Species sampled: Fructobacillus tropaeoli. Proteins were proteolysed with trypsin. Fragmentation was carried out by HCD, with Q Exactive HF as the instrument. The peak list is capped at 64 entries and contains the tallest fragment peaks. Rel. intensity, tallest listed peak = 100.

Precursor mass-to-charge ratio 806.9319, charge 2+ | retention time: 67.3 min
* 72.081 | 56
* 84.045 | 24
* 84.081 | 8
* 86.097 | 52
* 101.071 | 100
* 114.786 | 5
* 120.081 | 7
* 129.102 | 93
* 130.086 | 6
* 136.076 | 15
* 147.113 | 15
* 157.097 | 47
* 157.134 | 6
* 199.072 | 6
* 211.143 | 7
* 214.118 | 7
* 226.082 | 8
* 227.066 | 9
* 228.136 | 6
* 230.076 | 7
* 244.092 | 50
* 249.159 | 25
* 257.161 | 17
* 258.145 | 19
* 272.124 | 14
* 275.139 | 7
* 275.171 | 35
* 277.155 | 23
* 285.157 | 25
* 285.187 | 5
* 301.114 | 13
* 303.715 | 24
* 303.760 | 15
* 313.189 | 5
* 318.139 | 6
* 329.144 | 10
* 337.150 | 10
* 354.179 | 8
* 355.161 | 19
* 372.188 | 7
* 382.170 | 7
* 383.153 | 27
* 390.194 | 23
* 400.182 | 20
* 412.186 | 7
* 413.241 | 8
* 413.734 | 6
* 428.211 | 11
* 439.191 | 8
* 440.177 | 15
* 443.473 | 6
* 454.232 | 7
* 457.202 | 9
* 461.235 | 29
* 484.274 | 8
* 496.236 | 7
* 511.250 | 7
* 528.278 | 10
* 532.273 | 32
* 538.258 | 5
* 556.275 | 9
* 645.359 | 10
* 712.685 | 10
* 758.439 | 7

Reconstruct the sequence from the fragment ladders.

The precursor at m/z 806.9319 with charge 2+ has a neutral mass of 1611.849 Da.

y series read C-terminus first; origin at water plus a proton (19.018):
y1 147.113: +128.095 = K
y2 275.171: +128.058 = Q
y3 390.194: +115.023 = D
y4 461.235: +71.041 = A
y5 532.273: +71.038 = A
y6 645.359: +113.086 = L/I
y7 758.439: +113.080 = L/I
Interval from the last y ion to the full peptide (MH+): 854.42 = a gap (residues unknown)

We read the b series from the N-terminus, starting from a proton (1.007):
b(n) 157.097: +156.090 = possibly R, or G + V
b(n) 285.157: +128.060 = Q
b(n) 400.182: +115.025 = D
b(n) 457.202: +57.020 = G
b(n) 556.275: +99.073 = V

Across the two ladders, b 556.275 to the complement of y 758.439: 299.15 = possibly L/I + W

Combined: <gap 156.090>QDGV<gap 299.15>LLAADQK. These steps give only the mass of each gap. Any L could be I.

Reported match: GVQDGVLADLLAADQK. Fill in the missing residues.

156.090: GV, 156.090 by calculation
299.15: LAD, 299.148 by calculation
The peptide's calculated mass is 1611.847 Da.

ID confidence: high, 99%
Peak assignments: imm. V = 72.081, imm. Q-NH3 = 84.045, imm. K-NH3 = 84.081, imm. L/I = 86.097, imm. Q = 101.071, a2 = 129.102, y1-NH3 = 130.086, y1 = 147.113, b2 = 157.097, internal VQ = 228.136, internal QD = 244.092, a3 = 257.161, y2-NH3 = 258.145, internal DGV = 272.124, y2 = 275.171, b3 = 285.157, internal QDG = 301.114, y3-H2O = 372.188, b4-H2O = 382.170, b4-NH3 = 383.153, y3 = 390.194, b4 = 400.182, internal LADL = 413.241, b5-H2O = 439.191, b5-NH3 = 440.177, b5 = 457.202, y4 = 461.235, a6 = 528.278, y5 = 532.273, b6-H2O = 538.258, b6 = 556.275, y6 = 645.359, y7 = 758.439